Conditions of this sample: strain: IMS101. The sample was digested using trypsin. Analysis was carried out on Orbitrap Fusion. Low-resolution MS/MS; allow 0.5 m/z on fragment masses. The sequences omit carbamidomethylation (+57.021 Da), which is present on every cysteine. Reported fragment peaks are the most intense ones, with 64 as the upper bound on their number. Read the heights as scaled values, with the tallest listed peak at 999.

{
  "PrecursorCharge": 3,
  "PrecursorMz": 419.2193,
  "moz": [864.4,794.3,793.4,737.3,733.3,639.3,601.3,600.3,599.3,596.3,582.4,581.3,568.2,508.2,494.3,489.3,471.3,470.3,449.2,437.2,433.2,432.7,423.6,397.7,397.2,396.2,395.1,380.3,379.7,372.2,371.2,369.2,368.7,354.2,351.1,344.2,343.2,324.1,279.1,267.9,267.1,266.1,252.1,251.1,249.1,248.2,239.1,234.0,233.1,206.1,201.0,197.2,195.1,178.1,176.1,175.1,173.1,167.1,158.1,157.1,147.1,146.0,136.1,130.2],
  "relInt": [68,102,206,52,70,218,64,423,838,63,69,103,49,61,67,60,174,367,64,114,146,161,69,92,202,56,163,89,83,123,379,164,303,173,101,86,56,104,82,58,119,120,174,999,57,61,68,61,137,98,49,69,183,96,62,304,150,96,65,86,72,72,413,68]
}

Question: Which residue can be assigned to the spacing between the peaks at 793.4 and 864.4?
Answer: Measured gap 71.0 versus residue mass 71.0: a match to alanine (A).

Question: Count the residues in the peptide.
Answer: The peptide is 11 residues long.

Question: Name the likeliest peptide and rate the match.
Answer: DYLAGHEVPVR
Match confidence: 99%

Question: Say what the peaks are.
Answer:
136.1	imm(Y)
157.1	y1-H2O
175.1	y1
251.1	a2
279.1	b2
354.2	y3-NH3
368.7	y6²⁺
371.2	y3
372.2	y3 13C
397.2	y7²⁺
432.7	y8²⁺
470.3	y4
489.3	y9²⁺
581.3	y5-H2O
599.3	y5
600.3	y5 13C
639.3	b6-H2O
793.4	y7
794.3	y7 13C
864.4	y8

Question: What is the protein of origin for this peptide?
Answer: Imidazole glycerol phosphate synthase subunit HisF (hisF, Q114P8), residues 244 to 254.